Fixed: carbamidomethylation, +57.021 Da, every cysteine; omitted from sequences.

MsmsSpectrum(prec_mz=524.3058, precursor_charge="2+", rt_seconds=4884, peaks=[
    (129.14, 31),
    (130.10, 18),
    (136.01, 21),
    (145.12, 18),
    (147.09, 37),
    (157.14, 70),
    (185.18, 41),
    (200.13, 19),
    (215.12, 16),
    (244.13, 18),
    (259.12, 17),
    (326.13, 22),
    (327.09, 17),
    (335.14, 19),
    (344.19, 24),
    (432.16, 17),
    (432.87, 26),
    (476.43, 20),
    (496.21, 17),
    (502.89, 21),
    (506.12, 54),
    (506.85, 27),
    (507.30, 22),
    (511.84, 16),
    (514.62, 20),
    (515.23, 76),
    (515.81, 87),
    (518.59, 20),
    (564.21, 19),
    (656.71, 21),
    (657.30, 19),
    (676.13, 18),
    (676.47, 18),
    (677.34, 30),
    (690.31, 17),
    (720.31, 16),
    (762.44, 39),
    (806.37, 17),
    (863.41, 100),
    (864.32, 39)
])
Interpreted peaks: 147.09: y1+, 335.14: y3+, 762.44: y7+, 863.41: y8+, 432.16: y8++, 185.18: b2+, 129.14: y1-H2O+, 157.14: a2+, 515.23: parent-H2O++, 864.32: y8+ isotope
Shortlist:
1) ALTSNLLSTK, probability 0.90
Modifications: none | Formula: C45H82N12O16 | Theoretical neutral mass: 1046.5972 Da | Intensity explained: 40% | Cleavages seen: 4 of 9 | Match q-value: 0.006 | From protein: Nesprin-2 (Syne2, Q6ZWQ0) | Location: 3396-3405

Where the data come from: The biological source of the sample is Mus musculus. The study examines how the piRNA pathway directs DNA methylation of young transposons in the male mouse germline, identifying C19ORF84 as a partner of SPOCD1 that links it to the de novo methylation machinery. Immunoprecipitation-mass spectrometry of tagged germline proteins was used to define interactors; this run is an HA-tagged DNMT3L pull-down. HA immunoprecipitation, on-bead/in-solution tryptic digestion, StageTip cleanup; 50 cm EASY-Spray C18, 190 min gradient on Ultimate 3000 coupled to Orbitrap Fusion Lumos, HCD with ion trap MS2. enzyme=trypsin. Setup: Orbitrap Fusion Lumos, HCD. Fragment masses are of low resolution, good to about 0.5 m/z.